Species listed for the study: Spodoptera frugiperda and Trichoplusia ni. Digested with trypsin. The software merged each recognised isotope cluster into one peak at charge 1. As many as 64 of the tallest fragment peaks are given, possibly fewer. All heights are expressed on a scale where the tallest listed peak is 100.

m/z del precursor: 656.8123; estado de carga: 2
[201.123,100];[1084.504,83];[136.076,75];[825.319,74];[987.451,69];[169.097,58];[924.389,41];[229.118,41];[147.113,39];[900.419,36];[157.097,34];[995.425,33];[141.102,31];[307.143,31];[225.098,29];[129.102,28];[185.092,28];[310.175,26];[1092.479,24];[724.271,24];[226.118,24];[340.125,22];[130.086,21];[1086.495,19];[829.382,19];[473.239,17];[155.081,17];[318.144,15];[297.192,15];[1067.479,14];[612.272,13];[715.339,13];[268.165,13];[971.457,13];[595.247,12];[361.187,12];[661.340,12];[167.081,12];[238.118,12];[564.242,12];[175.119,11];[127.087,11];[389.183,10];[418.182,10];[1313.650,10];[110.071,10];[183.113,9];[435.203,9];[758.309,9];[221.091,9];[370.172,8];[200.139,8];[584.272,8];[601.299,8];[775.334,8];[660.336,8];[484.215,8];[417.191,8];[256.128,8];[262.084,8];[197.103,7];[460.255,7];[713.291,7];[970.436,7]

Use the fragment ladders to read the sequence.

Taking the precursor at m/z 656.8123 with its charge of 2+, we get a neutral mass of 1311.610 Da.

From a start of water plus a proton (19.018), the y ions read from the C-terminal end:
y1 147.113: +128.095 = K
y2 310.175: +163.062 = Y
y3 473.239: +163.064 = Y
y4 601.299: +128.060 = Q
y5 715.339: +114.040 = N
y6 829.382: +114.043 = N
y7 900.419: +71.037 = A
y8 987.451: +87.032 = S
y9 1084.504: +97.053 = P
MH+ minus the last y ion: 228.11 = possibly D + L/I, or E + V

Together the steps give {228.11}PSANNQYYK, with each open stretch written as its mass.

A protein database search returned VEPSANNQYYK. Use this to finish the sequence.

228.11: VE, 228.111 by calculation
Peptide mass: 1311.610 Da (calculated).

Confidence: firm
Peaks accounted for:
| m/z | ion |
|---|---|
| 201.123 | a2 |
| 1084.504 | y9 |
| 136.076 | imm Y |
| 987.451 | y8 |
| 229.118 | b2 |
| 147.113 | y1 |
| 900.419 | y7 |
| 157.097 | internal-PS-CO |
| 129.102 | y1-H2O |
| 185.092 | internal-PS |
| 310.175 | y2 |
| 130.086 | y1-NH3 |
| 829.382 | y6 |
| 473.239 | y3 |
| 1067.479 | y9-NH3 |
| 612.272 | internal-PSANNQ |
| 715.339 | y5 |
| 167.081 | internal-PS-H2O |
| 238.118 | internal-PSA-H2O |
| 370.172 | internal-PSAN |
| 584.272 | y4-NH3 |
| 601.299 | y4 |
| 484.215 | internal-PSANN |
| 256.128 | internal-PSA |